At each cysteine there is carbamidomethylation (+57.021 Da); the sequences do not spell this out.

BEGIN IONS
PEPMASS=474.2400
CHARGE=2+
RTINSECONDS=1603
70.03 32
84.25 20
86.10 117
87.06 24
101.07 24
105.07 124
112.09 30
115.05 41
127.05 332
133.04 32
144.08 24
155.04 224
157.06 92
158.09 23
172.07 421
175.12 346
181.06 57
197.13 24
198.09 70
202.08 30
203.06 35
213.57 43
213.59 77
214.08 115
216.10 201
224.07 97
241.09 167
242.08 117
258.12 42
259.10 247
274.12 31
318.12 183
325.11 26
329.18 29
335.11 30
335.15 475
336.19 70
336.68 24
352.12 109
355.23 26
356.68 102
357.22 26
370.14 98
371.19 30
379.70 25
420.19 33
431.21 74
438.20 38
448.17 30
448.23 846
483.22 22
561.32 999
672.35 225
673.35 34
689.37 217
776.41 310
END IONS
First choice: GNSQLLCR
P(correct): 0.99
Could also be: none found
Monoisotopic mass: 946.4654 Da
Share of listed intensity explained: 77%
Bond coverage: 6 of 7
Order not shown by the fragments: G1-N2
Labelled peaks: 86.10 immonium L/I; 87.06 immonium N; 101.07 immonium Q; 112.09 immonium R-NH3; 133.04 immonium C(cam); 144.08 a2; 155.04 b2-NH3; 158.09 y1-NH3; 172.07 b2; 175.12 y1; 198.09 int. SQ-H2O; 202.08 int. NS; 216.10 int. SQ; 241.09 b3-H2O; 242.08 b3-NH3; 259.10 b3; 274.12 int. LC; 318.12 y2-NH3; 329.18 int. SQL; 335.15 y2; 336.68 y5-NH3++; 355.23 int. QLL; 370.14 b4-NH3; 379.70 y6-H2O++; 431.21 y3-NH3; 448.23 y3; 483.22 b5-NH3; 561.32 y4; 672.35 y5-NH3; 689.37 y5; 776.41 y6

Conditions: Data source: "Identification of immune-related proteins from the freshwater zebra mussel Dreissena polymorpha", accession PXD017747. Species sampled: Dreissena polymorpha. Hemolymph centrifuged into hemocytes (Tri-reagent extraction) and plasma (acetone precipitation); short SDS-PAGE migration, single band, trypsin digestion; nanoLC C18 90 min gradient, Q Exactive HF data-dependent Top20, spectral counting. Enzyme: trypsin. What were the spectra measured on? Q Exactive HF.